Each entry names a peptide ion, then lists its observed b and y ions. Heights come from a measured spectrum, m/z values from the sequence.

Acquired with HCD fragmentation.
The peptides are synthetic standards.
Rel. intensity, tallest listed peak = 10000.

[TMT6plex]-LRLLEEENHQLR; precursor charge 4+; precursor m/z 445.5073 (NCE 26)
```text
175.119 1801 (y1)
208.634 200 (y3(2+))
250.181 900 (b2(2+))
277.164 4399 (y4(2+))
288.203 3701 (y2)
306.723 100 (b3(2+))
309.154 200 (y7(3+))
334.185 3301 (y5(2+))
343.254 200 (b1)
363.265 300 (b4(2+))
398.707 500 (y6(2+))
416.262 8799 (y3)
427.787 1200 (b5(2+))
455.256 2000 (b9(3+))
463.228 300 (y7(2+))
492.308 2500 (b6(2+))
497.942 1700 (b10(3+))
527.749 800 (y8(2+))
535.637 600 (b11(3+))
553.320 1500 (y4)
556.829 6899 (b7(2+))
584.291 500 (y9(2+))
613.851 10000 (b8(2+))
640.833 200 (y10(2+))
667.363 400 (y5)
682.380 1000 (b9(2+))
983.609 100 (b6)
1112.651 200 (b7)
1226.694 200 (b8)
```

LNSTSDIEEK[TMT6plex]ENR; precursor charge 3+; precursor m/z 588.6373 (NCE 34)
```text
175.119 600 (y1)
228.134 2200 (b2)
289.162 1100 (y2)
315.166 500 (b3)
388.235 700 (y4(2+))
418.204 200 (y3)
452.756 1100 (y5(2+))
517.277 1600 (y6(2+))
573.819 3899 (y7(2+))
631.333 2200 (y8(2+))
674.849 6602 (y9(2+))
725.373 3701 (y10(2+))
768.889 10000 (y11(2+))
825.910 3899 (y12(2+))
1033.548 100 (y6)
```

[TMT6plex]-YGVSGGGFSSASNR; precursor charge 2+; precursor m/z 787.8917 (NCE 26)
```text
175.119 5298 (y1)
289.162 800 (y2)
376.194 700 (y3)
393.234 8901 (b1)
447.231 700 (y4)
450.255 3999 (b2)
534.263 900 (y5)
549.323 9399 (b3)
591.779 300 (y13(2+))
621.295 1300 (y6)
636.355 3701 (b4)
693.377 1801 (b5)
750.398 1400 (b6)
807.420 2000 (b7)
825.385 1400 (y8)
882.406 1600 (y9)
939.428 4199 (y10)
954.488 2800 (b8)
1026.460 10000 (y11)
1041.520 2100 (b9)
1125.528 2100 (y12)
1128.552 1801 (b10)
1182.550 9399 (y13)
1199.589 2700 (b11)
1400.664 2600 (b13)
```

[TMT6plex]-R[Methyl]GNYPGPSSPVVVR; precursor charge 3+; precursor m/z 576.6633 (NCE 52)
```text
175.119 10000 (y1)
200.647 700 (b1(2+))
229.158 1100 (b2(2+))
274.187 1899 (y2)
285.192 200 (y5(2+))
286.179 3601 (b3(2+))
367.711 1899 (b4(2+))
373.256 2000 (y3)
400.287 800 (b1)
416.237 1300 (b5(2+))
444.748 4600 (b6(2+))
457.308 400 (b2)
472.324 1700 (y4)
493.274 300 (b7(2+))
536.790 1200 (b8(2+))
569.377 3201 (y5)
580.307 500 (b9(2+))
656.409 1500 (y6)
678.367 200 (b11(2+))
734.415 1500 (b4)
743.441 2200 (y7)
831.467 300 (b5)
840.494 700 (y8)
888.489 1300 (b6)
897.515 1600 (y9)
994.568 600 (y10)
```

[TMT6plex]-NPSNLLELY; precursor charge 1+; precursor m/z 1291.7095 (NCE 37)
```text
182.081 200 (y1)
344.213 10000 (b1)
441.266 1100 (b2)
528.298 2300 (b3)
642.341 9902 (b4)
755.425 6299 (b5)
868.509 3401 (b6)
997.552 2900 (b7)
1110.636 400 (b8)
```

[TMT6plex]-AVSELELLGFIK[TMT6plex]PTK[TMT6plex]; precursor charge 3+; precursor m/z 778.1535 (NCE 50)
```text
301.207 10000 (b1)
376.276 3000 (y1)
400.276 5498 (b2)
466.321 200 (y4(2+))
477.323 1300 (y2)
487.308 3301 (b3)
574.376 4500 (y3)
616.350 7500 (b4)
729.434 3201 (b5)
858.477 5000 (b6)
931.634 300 (y4)
971.561 1200 (b7)
1084.645 300 (b8)
1141.667 300 (b9)
```

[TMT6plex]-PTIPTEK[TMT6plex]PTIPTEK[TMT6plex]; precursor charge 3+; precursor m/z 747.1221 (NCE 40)
```text
327.223 100 (b1)
352.213 200 (y4(2+))
376.276 2500 (y1)
428.271 4700 (b2)
505.318 1000 (y2)
541.355 4199 (b3)
606.366 800 (y3)
613.381 1899 (b7(2+))
638.407 100 (b4)
661.908 300 (b8(2+))
686.434 1200 (y8(2+))
703.419 10000 (y4)
712.432 1600 (b9(2+))
739.455 400 (b5)
750.956 200 (y9(2+))
768.974 600 (b10(2+))
801.479 200 (y10(2+))
816.503 900 (y5)
817.500 300 (b11(2+))
850.006 2400 (y11(2+))
868.498 1200 (b6)
906.548 100 (y12(2+))
917.551 400 (y6)
1014.603 3101 (y7)
1225.756 200 (b7)
1699.004 200 (y11)
```

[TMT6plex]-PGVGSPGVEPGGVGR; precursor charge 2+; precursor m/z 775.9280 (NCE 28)
```text
175.119 1000 (y1)
232.140 300 (y2)
331.209 200 (y3)
384.244 1100 (b2)
388.230 300 (y4)
483.313 3501 (b3)
540.334 1300 (b4)
542.305 10000 (y6)
627.366 3101 (b5)
671.347 500 (y7)
724.419 200 (b6)
770.416 400 (y8)
781.441 600 (b7)
827.437 200 (y9)
880.509 1600 (b8)
924.490 2900 (y10)
1009.552 6099 (b9)
1011.522 800 (y11)
1068.543 2500 (y12)
1167.612 500 (y13)
1224.633 400 (y14)
1376.737 400 (b14)
```